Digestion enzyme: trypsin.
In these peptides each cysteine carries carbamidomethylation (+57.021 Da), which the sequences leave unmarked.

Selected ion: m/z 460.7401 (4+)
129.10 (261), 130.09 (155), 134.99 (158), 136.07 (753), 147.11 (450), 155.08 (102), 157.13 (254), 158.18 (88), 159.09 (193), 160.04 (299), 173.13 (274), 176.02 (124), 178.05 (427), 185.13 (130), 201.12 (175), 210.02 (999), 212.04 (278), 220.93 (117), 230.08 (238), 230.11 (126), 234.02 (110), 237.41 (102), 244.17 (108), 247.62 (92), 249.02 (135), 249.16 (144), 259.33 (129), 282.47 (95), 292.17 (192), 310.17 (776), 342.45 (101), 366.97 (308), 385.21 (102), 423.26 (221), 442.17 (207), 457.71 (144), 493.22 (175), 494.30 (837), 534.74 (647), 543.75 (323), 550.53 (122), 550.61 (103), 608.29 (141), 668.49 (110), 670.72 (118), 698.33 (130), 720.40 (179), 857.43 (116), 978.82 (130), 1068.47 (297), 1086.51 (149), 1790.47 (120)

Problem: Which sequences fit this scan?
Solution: NDIHRYDATFIAIYK (firm)

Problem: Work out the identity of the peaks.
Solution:
| m/z | ion |
|---|---|
| 129.10 | y_1-H2O |
| 130.09 | y_1-NH3 |
| 136.07 | imm Y |
| 147.11 | y_1 |
| 157.13 | IA-CO internal |
| 185.13 | IA internal |
| 230.08 | b_2 |
| 292.17 | y_2-H2O |
| 310.17 | y_2 |
| 423.26 | y_3 |
| 457.71 | b_7 2+ |
| 493.22 | b_8 2+ |
| 494.30 | y_4 |
| 534.74 | b_9-H2O 2+ |
| 543.75 | b_9 2+ |
| 608.29 | b_10-H2O 2+ |
| 1068.47 | b_9-H2O |
| 1086.51 | b_9 |

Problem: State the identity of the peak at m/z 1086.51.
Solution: m/z: 1086.51 | Ion: b_9 | Description: the first 9 residues (NDIHRYDAT), charge 1+